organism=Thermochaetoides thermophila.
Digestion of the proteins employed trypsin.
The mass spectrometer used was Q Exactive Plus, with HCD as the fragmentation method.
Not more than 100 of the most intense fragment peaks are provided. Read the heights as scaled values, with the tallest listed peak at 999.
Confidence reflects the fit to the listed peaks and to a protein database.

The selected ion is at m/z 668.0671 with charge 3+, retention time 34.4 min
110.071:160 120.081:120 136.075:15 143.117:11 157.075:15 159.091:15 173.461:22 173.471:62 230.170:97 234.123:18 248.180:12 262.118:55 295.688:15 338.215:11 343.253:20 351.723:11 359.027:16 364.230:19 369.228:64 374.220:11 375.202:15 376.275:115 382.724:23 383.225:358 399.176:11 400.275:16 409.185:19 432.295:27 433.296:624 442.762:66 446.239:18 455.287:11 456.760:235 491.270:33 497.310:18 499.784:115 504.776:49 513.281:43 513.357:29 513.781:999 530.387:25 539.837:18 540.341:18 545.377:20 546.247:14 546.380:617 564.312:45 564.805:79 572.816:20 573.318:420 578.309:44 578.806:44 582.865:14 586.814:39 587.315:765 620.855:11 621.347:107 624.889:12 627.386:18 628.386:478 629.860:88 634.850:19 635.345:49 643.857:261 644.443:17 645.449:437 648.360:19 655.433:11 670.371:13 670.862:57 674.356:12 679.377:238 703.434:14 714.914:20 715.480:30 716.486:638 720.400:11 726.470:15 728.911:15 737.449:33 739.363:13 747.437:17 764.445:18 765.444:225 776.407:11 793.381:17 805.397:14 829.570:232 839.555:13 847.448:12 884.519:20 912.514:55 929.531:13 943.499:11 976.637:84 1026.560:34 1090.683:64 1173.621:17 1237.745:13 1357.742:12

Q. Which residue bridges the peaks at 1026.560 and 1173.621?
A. The match is phenylalanine (F): gap 147.061, residue mass 147.068.

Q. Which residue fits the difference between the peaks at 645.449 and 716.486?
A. Spacing 71.037 -> alanine (A), residue mass 71.037.

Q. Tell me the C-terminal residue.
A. K, that is, lysine.

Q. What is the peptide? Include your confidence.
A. [TMT6plex]-IGLDHFNFLAVLGK[TMT6plex] (99%)

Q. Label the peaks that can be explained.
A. 110.071: imm. H, 120.081: imm. F, 230.170: tag ion, 234.123: internal FN-CO, 262.118: internal FN, 343.253: b1, 374.220: b5-H2O++, 375.202: internal NFL, 376.275: y1, 383.225: b5++, 399.176: internal HFN, 400.275: b2, 409.185: internal FNF, 433.296: y2, 446.239: internal NFLA, 456.760: b6++, 504.776: b7-H2O++, 513.357: b3, 513.781: b7++, 546.247: internal HFNF, 546.380: y3, 578.309: b8-H2O++, 578.806: b8-NH3++, 587.315: b8++, 628.386: b4, 634.850: b9-H2O++, 635.345: b9-NH3++, 643.857: b9++, 645.449: y4, 670.371: b10-H2O++, 670.862: b10-NH3++, 679.377: b10++, 716.486: y5, 720.400: b11-NH3++, 728.911: b11++, 737.449: a5, 747.437: b5-H2O, 765.444: b5, 829.570: y6, 884.519: a6, 912.514: b6, 976.637: y7, 1026.560: b7, 1090.683: y8, 1173.621: b8, 1237.745: y9, 1357.742: b10